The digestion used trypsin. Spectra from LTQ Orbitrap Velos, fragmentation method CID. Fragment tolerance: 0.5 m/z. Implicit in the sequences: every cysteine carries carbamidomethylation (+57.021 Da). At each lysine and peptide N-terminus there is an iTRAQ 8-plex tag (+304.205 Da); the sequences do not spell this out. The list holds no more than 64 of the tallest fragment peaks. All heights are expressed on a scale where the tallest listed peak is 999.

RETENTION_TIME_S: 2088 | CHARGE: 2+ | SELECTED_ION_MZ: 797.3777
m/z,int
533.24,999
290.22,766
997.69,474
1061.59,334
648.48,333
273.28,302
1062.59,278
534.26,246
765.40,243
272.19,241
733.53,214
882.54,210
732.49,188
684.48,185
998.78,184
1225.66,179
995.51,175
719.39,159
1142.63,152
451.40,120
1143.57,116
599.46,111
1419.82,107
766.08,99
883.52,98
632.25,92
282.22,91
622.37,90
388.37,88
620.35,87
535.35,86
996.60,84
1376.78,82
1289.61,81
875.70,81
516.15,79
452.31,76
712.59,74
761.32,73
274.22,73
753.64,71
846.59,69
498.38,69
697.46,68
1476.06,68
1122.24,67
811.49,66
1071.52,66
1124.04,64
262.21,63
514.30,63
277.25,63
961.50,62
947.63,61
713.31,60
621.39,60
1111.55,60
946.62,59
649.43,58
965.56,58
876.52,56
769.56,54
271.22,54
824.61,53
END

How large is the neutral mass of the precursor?
Applying (m/z − 1.00728) × 2 yields 1592.741 Da.

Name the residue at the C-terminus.
R = arginine.

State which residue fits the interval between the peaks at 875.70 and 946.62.
Observed 70.92, residue mass 71.04, matched to alanine (A).

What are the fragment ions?
290.22 -> y2 +DR; 533.24 -> y4 +NE; 648.48 -> y5 +D; 719.39 -> y6 +A; 882.54 -> y7 +Y; 995.51 -> y8 +L; 498.38 -> y8^2; 1142.63 -> y9 +F; 452.31 -> b1 +M[+15.9949]; 599.46 -> b2 +F; 712.59 -> b3 +L; 875.70 -> b4 +Y; 946.62 -> b5 +A; 1061.59 -> b6 +D; 1419.82 -> b9 +NED; 272.19 -> y2-H2O; 273.28 -> y2-NH3; 684.48 -> a3; 534.26 -> y4 M+1; 649.43 -> y5 M+1; 876.52 -> b4 M+1; 883.52 -> y7 M+1; 996.60 -> y8 M+1; 1062.59 -> b6 M+1; 1143.57 -> y9 M+1

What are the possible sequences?
M[+15.9949]FLYADNEDR
Confidence in the match: 99%
Could also be: none close

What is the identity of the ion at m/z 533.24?
The ion y4 accounts for m/z 533.24: the last 4 residues (NEDR), charge 1+.

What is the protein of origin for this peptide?
Vacuolar protein sorting-associated protein VTA1 homolog (Vta1, A6JP73, Rattus norvegicus), residues 97 to 106.

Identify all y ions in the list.
y2, y4, y5, y6, y7, y8 and y9.